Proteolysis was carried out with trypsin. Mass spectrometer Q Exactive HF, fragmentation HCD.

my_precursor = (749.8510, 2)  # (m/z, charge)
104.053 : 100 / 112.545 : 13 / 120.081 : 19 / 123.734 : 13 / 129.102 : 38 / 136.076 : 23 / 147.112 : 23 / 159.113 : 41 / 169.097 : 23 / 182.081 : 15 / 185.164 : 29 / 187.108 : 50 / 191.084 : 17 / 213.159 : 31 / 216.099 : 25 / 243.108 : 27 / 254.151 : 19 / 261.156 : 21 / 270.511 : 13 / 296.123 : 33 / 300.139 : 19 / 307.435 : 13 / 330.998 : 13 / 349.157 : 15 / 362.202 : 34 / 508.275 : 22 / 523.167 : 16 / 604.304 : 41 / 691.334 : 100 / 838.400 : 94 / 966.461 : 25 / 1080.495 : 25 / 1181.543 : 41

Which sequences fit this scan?
- VSMTNQFSGGQTNK (99%)

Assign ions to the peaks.
104.053: immonium M
120.081: immonium F
129.102: y1-H2O
147.112: y1
159.113: a2
169.097: b2-H2O
187.108: b2
216.099: int TN
243.108: int NQ
261.156: y2
300.139: b3-H2O
362.202: y3
604.304: y6
691.334: y7
838.400: y8
966.461: y9
1080.495: y10
1181.543: y11